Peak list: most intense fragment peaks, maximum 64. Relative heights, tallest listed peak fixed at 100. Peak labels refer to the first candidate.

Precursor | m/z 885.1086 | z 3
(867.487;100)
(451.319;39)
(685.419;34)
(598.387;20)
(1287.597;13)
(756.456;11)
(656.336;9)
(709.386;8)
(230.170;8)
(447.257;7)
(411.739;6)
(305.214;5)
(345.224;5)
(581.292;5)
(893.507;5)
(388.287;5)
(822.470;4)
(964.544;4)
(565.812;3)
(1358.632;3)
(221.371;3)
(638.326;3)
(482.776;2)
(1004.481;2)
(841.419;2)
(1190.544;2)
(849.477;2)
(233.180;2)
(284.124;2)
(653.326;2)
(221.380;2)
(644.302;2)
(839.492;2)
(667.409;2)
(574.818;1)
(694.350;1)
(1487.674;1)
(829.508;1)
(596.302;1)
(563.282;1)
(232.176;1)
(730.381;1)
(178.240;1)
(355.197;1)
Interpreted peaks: 345.22 is y(3) +GIR, 694.35 is y(6) +FSD, 841.42 is y(7) +F, 1004.48 is y(8) +Y, 1190.54 is y(10) +GE, 1287.60 is y(11) +P, 644.30 is y(11)++, 1358.63 is y(12) +A, 1487.67 is y(13) +E, 596.30 is b(3) +(tmtpro)-M(ox)GS, 709.39 is b(4) +L, 822.47 is b(5) +L, 893.51 is b(6) +A, 964.54 is b(7) +A, 829.51 is b(6)-CH4SO, 305.21 is intact tag
Best match: (tmtpro)-M(ox)GSLLAATTEAPGEYFFSDGIR
P(correct): 0.99
Other candidates: nothing close
Mods: a TMTpro tag on the N-terminus and oxidation on M1
Theoretical neutral mass: 2652.3066 Da
Explained intensity: 18%
Cleavages seen: 13 of 21
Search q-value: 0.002
Taxon: Homo sapiens
Observed mass: 2652.304 Da
Cleavage: one end was not made by the enzyme
Residues whose order the peaks leave open: M1-S3, G13-E14, F17-D19, G20-R22

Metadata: The sample is from Homo sapiens. Sample details: strain: GSC456; material: glioblastoma stem cells; health: glioblastoma; fraction: 04. The protein sample was treated with trypsin for digestion. The mass spectrometer used was Orbitrap Fusion Lumos, with HCD as the fragmentation method.